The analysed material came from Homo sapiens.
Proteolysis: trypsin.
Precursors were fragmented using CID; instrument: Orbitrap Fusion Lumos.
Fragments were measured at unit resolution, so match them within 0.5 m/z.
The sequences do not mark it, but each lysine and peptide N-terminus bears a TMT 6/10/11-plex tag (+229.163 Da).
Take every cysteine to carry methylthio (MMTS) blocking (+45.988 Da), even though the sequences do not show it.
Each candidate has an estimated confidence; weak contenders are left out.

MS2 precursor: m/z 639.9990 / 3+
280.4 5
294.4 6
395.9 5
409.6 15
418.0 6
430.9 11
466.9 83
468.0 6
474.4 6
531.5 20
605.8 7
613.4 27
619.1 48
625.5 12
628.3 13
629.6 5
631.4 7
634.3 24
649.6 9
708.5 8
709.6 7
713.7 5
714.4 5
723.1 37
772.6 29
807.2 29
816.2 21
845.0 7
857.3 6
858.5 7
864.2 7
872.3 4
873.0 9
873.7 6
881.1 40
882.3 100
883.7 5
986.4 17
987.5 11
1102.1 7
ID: KTEDECSFVSLR
Posterior probability: 0.99
Could also be: -
Elemental formula: C76[13C]8H138N18[15N]2O26S2 | Precursor mass error: +0.5 ppm | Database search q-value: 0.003 | From protein: E3 ubiquitin-protein ligase RNF213 (RNF213, Q63HN8) | Precursor neutral mass: 1916.975 Da | Order taken from the database: T2-E3, L11-R12
Ion assignments: [(474.4, "y4"), (708.5, "y6"), (857.3, "y7"), (986.4, "y8"), (294.4, "b1^2"), (409.6, "b3^2"), (466.9, "b4^2"), (531.5, "b5^2"), (605.8, "b6^2"), (649.6, "b7^2"), (723.1, "b8^2"), (772.6, "b9^2"), (816.2, "b10^2"), (807.2, "b10-H2O^2"), (634.3, "p-H2O^3"), (987.5, "y8 13C")]